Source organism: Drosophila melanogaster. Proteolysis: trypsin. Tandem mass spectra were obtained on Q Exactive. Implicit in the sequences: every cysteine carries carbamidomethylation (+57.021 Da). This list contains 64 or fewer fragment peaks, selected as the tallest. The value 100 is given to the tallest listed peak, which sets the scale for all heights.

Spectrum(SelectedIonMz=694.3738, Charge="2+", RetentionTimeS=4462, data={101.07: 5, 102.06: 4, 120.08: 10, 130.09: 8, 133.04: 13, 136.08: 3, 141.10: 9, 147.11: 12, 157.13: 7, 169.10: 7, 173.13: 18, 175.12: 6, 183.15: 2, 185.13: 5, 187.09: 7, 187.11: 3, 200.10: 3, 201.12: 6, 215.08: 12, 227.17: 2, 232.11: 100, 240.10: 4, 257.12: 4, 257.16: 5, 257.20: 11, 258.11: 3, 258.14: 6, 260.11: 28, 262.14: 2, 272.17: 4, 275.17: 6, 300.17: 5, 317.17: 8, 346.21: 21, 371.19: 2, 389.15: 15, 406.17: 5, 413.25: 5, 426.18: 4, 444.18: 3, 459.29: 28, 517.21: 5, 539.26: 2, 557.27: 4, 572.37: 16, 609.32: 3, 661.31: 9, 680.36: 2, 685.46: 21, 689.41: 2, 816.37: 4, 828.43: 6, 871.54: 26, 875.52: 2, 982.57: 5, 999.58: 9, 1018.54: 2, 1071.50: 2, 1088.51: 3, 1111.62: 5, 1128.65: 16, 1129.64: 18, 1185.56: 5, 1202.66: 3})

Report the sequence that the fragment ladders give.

From precursor m/z 694.3738 and charge 2+, the neutral mass comes to 1386.733 Da.

Series: y; read from: C-terminus; start: water plus a proton (19.018):
y1 147.11: +128.09 = K
y2 275.17: +128.06 = Q
y3 346.21: +71.04 = A
y4 459.29: +113.08 = L/I
y5 572.37: +113.08 = L/I
y6 685.46: +113.09 = L/I
y7 871.54: +186.08 = W
y8 999.58: +128.04 = Q
End of the y ladder to MH+: 388.16 = residues not identified by this step

Here is the b series, read from the N-terminus and starting from a proton (1.007):
b2 260.11: +259.10 = possibly C(+57.02) + V, or M + Q
b3 389.15: +129.04 = E
b4 517.21: +128.06 = Q
b6 816.37: +299.16 = possibly L/I + W

What the steps support is [gap 259.10]EQWLLLAQK; they leave the rest open. Any L could be I.

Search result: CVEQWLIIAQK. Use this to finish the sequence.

259.10 = C[+57.0215]V (calculated 259.099)
The whole peptide comes to 1386.733 Da, against 1386.733 measured.

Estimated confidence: firm
Peak identities:
101.07,immonium Q
102.06,immonium E
130.09,y1-NH3+
133.04,a1+
147.11,y1+
157.13,int(IA-CO)
185.13,int(IA)
200.10,int(AQ)
227.17,int(LI)
232.11,a2+
240.10,int(EQ-H2O)
257.16,y2-H2O+
258.11,int(EQ)
258.14,y2-NH3+
260.11,b2+
272.17,int(WL-CO)
275.17,y2+
300.17,int(WL)
346.21,y3+
389.15,b3+
413.25,int(WLI)
459.29,y4+
517.21,b4+
557.27,int(EQWL)
572.37,y5+
685.46,y6+
816.37,b6+
871.54,y7+
982.57,y8-NH3+
999.58,y8+
1111.62,y9-NH3+
1128.65,y9+